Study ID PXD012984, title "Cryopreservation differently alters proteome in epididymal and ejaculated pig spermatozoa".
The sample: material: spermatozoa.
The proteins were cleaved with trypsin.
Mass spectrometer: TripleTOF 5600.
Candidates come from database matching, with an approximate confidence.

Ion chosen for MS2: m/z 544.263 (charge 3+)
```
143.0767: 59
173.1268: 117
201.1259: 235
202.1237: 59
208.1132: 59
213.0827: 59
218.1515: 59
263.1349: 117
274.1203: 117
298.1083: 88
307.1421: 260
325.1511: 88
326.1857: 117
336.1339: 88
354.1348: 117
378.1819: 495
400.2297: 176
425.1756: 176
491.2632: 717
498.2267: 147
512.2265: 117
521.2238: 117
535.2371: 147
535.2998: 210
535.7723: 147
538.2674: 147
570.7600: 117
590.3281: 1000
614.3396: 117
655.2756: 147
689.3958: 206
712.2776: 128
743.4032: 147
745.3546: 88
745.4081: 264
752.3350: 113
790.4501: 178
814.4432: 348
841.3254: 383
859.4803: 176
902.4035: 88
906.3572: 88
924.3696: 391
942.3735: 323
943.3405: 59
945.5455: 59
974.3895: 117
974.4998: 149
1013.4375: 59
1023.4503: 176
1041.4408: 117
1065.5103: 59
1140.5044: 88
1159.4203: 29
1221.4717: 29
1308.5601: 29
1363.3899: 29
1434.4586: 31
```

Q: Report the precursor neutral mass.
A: The value is 1629.767 Da, the product of (m/z − 1.00728) and 3.

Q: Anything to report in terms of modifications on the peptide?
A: Yes. Modification list: carbamidomethylation on C14.

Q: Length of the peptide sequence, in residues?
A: It has 15 residues.

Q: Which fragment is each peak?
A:
* 307.14 = y2
* 378.18 = y3
* 491.26 = y4
* 590.33 = y5
* 689.40 = y6
* 790.45 = y7
* 354.13 = b3
* 425.18 = b4
* 655.28 = b6
* 712.28 = b7
* 841.33 = b8
* 942.37 = b9
* 1041.44 = b10
* 521.22 = b10++
* 1140.50 = b11
* 570.76 = b11++
* 336.13 = b3-H2O
* 924.37 = b9-H2O
* 1023.45 = b10-H2O
* 512.23 = b10-H2O++

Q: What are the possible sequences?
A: SEHATEGETVVLAC[+57.0215]K
Reliability: near certain, 99%

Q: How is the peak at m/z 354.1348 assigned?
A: m/z 354.1348 corresponds to b3, i.e. the first 3 residues (SEH), charge 1+.

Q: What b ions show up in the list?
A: b3, b4, b6, b7, b8, b9, b10 and b11.

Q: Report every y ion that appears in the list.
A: y2, y3, y4, y5, y6 and y7.

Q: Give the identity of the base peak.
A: m/z 590.3281 is y5: the last 5 residues (VLACK), charge 1+.